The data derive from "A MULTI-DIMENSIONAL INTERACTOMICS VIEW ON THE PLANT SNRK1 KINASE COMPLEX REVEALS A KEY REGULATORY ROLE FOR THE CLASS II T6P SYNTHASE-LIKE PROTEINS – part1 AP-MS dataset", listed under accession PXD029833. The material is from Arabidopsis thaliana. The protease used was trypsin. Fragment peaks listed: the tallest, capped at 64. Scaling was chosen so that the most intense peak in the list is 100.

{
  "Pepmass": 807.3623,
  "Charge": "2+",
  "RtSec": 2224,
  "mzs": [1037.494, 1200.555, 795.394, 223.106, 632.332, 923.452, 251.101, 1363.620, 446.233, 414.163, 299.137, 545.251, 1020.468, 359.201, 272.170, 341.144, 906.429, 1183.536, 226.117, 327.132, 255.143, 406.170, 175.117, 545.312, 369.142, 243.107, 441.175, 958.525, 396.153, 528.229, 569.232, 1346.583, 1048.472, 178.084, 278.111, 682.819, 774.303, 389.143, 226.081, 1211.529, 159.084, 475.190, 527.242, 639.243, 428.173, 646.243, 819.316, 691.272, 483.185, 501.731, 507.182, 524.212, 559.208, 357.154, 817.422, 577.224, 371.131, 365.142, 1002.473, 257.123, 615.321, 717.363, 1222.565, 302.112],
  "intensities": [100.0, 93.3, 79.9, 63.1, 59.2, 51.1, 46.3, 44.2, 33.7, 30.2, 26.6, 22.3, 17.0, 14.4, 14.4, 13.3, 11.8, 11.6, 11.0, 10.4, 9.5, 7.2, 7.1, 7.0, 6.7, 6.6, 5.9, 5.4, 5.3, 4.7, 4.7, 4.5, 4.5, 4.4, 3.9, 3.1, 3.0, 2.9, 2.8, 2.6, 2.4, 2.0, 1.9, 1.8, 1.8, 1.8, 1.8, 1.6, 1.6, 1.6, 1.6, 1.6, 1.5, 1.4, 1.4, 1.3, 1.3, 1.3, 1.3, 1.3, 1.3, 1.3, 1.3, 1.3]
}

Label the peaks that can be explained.
y1 +R 175.117, y2 +P 272.170, y3 +S 359.201, y4 +S 446.233, y6 +SV 632.332, y7 +Y 795.394, y8 +Q 923.452, y9 +N 1037.494, y10 +Y 1200.555, y11 +Y 1363.620, b2 +SY 251.101, b3 +Y 414.163, b4 +Y 577.224, b5 +N 691.272, y2-NH3 255.143, y8-NH3 906.429, y9-NH3 1020.468, y10-NH3 1183.536, y11-NH3 1346.583, b3-H2O 396.153, a2 223.106, internal-NQ 243.107, internal-YN 278.111, internal-YY-CO 299.137, internal-YY 327.132, internal-YNQ 406.170, internal-YYN 441.175, internal-YYNQ 569.232

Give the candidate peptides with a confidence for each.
{"SYYYNQYSVSSPR": 0.99}

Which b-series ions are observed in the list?
b2, b3, b4 and b5.